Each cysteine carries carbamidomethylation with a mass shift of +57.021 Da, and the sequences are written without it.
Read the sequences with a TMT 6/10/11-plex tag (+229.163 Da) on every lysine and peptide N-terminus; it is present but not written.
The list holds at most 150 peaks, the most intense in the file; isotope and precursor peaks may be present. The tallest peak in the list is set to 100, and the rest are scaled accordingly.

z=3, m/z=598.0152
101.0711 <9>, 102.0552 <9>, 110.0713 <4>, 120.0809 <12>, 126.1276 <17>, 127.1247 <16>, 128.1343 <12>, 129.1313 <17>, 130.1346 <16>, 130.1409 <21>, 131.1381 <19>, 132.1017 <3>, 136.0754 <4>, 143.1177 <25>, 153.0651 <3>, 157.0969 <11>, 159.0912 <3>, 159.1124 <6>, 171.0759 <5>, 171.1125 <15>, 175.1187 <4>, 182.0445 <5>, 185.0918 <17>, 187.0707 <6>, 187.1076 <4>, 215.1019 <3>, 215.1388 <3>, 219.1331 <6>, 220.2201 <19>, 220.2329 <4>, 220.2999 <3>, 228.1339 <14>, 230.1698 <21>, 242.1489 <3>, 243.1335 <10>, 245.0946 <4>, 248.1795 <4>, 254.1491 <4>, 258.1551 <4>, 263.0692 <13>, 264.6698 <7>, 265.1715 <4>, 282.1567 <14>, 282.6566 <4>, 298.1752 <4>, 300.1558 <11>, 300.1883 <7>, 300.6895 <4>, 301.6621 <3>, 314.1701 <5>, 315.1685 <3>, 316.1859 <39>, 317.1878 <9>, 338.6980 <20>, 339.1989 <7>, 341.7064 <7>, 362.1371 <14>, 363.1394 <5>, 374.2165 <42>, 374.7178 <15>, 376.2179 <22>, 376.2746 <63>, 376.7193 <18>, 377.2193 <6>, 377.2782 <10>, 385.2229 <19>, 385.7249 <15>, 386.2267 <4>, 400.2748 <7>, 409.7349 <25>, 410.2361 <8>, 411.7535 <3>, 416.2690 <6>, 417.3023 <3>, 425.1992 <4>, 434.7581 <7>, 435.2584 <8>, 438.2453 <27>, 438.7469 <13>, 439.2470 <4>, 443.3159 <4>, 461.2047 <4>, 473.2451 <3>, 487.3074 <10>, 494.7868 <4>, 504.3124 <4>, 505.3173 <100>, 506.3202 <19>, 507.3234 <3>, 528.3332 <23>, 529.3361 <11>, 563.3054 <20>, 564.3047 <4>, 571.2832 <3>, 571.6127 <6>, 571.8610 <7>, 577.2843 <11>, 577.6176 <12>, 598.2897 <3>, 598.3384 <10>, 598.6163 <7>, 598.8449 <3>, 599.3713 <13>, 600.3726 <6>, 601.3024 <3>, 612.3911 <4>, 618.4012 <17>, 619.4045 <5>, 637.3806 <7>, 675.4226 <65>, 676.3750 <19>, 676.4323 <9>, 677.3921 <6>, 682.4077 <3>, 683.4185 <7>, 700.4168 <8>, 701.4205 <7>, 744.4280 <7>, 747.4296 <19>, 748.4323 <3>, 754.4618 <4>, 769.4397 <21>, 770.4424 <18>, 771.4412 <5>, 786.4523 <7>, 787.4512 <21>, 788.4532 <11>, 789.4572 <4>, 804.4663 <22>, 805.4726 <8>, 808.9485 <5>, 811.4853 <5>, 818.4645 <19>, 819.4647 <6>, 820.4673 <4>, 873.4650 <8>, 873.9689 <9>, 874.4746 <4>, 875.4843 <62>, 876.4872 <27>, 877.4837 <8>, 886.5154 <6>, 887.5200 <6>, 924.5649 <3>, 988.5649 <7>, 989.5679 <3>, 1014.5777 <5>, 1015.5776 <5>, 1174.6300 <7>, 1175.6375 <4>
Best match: SVM(+15.99)LAAGLEGIEK, probability 99%
Modified residues: oxidation on M3
Calculated mass: 1791.0218 Da
Mass error: +1.1 ppm
Explained intensity: 43%
Cleavages seen: 10 of 12
Precursor neutral mass: 1791.024 Da
Specificity: one end was not made by the enzyme
Marked peaks: {"102.0552": "immonium E", "126.1276": "tag reporter", "127.1247": "tag reporter", "128.1343": "tag reporter", "129.1313": "tag reporter", "130.1346": "tag reporter", "130.1409": "tag reporter", "131.1381": "tag reporter", "230.1698": "tag ion", "242.1489": "int(AGL)", "300.1558": "int(GLE)", "376.2746": "y1", "377.2782": "y1 isotope", "416.2690": "b2", "487.3074": "y2-H2O", "505.3173": "y2", "506.3202": "y2 isotope", "507.3234": "y2 2nd isotope", "563.3054": "b3", "564.3047": "b3 isotope", "612.3911": "b4-CH4SO", "618.4012": "y3", "619.4045": "y3 isotope", "675.4226": "y4", "676.4323": "y4 isotope", "747.4296": "b5", "748.4323": "b5 isotope", "754.4618": "b6-CH4SO", "786.4523": "y5-H2O", "804.4663": "y5", "805.4726": "y5 isotope", "811.4853": "b7-CH4SO", "818.4645": "b6", "819.4647": "b6 isotope", "820.4673": "b6 2nd isotope", "875.4843": "b7", "876.4872": "b7 isotope", "877.4837": "b7 2nd isotope", "924.5649": "b8-CH4SO", "988.5649": "b8", "989.5679": "b8 isotope", "1174.6300": "b10", "1175.6375": "b10 isotope"}

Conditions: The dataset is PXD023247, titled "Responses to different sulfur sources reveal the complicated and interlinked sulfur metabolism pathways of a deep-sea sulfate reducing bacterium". Sample species: Oceanidesulfovibrio marinus. Recorded for this sample: run type: fraction series; strain: CS1; material: cells. Enzymatic digestion was performed using trypsin. Mass spectrometer Q Exactive Plus, fragmentation HCD.